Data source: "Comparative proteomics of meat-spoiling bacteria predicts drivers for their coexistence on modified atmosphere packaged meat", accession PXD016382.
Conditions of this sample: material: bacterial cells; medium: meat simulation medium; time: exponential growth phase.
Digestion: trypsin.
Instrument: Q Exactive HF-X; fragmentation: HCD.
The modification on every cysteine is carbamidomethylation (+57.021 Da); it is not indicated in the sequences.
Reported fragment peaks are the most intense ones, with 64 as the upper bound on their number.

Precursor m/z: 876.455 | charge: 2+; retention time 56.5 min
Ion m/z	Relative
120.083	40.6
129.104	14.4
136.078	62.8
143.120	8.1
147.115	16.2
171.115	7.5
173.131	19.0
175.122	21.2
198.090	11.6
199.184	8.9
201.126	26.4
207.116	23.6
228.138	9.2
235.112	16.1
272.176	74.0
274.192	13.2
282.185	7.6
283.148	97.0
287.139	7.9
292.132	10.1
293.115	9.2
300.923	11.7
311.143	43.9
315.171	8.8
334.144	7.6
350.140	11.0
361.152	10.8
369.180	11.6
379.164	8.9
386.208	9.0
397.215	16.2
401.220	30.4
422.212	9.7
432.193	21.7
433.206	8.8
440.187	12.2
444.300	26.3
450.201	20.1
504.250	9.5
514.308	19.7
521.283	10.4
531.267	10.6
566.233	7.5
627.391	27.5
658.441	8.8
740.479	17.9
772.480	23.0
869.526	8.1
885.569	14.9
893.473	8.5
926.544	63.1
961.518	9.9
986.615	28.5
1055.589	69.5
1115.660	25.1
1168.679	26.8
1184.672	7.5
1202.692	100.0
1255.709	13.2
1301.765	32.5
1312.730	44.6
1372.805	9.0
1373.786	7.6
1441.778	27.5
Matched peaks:
  175.122 y1
  272.176 y2
  401.220 y3
  514.308 y4
  627.391 y5
  740.479 y6
  869.526 y7
  926.544 y8
  1055.589 y9
  1168.679 y10
  1255.709 y11
  1312.730 y12
  1441.778 y13
  311.143 b2
  440.187 b3
  566.233 b5-H2O
  283.148 a2
  173.131 int(SI-CO)
  201.126 int(SI)
  293.115 int(YE)
  350.140 int(YEG)
  120.083 immonium F
  136.078 immonium Y
Hits:
- FYEGSIEGEILLEPR (high, 99%)
Molecular formula: C80H122N18O26 | Theoretical neutral mass: 1750.8778 Da | Measured neutral mass: 1750.895 Da | Residues the ladder does not order: F1-Y2